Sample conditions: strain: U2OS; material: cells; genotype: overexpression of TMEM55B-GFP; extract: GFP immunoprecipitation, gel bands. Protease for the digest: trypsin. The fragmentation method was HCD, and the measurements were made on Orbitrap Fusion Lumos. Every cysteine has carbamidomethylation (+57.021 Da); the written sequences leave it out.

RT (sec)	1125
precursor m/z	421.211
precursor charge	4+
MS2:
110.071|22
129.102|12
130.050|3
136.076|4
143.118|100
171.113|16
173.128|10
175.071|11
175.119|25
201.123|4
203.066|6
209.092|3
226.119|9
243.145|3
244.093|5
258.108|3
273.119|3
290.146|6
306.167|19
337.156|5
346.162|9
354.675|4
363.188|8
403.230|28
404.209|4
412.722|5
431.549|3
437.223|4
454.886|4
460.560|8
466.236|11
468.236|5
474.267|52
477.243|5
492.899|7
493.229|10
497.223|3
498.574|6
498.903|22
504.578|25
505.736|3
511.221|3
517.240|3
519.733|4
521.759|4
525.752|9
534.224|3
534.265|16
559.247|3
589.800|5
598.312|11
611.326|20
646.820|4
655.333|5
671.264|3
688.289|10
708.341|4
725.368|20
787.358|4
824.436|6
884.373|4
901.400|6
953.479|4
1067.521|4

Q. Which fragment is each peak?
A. y1 +R (175.119), y2 +D (290.146), y3 +I (403.230), y4 +A (474.267), y5 +H (611.326), y5²⁺ (306.167), y6 +N (725.368), y6²⁺ (363.188), y7 +V (824.436), y7²⁺ (412.722), y8 +E (953.479), y8²⁺ (477.243), y9 +N (1067.521), y9²⁺ (534.265), y10²⁺ +K (598.312), y11²⁺ +N (655.333), y11³⁺ (437.223), y12³⁺ +S (466.236), y13³⁺ +D (504.578), b2 +GL (171.113), y2-NH3 (273.119), y6-NH3 (708.341), y6-NH3²⁺ (354.675), y7-NH3²⁺ (404.209), y8-H2O²⁺ (468.236), y9-NH3²⁺ (525.752), y10-NH3²⁺ (589.800), y11-NH3²⁺ (646.820), a2 (143.118), internal DS-CO (175.071), internal DS (203.066), internal NK (243.145), internal NE (244.093), immonium H (110.071)

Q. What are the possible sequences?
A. GLDSNKNEVNHAIDR (prob. 0.99)

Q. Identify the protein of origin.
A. Leucine-rich repeat-containing protein 1 (LRRC1, Q9BTT6), residues 505 to 519.

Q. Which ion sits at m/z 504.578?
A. m/z 504.578 is due to y13³⁺, that is, the last 13 residues (DSNKNEVNHAIDR), charge 3+.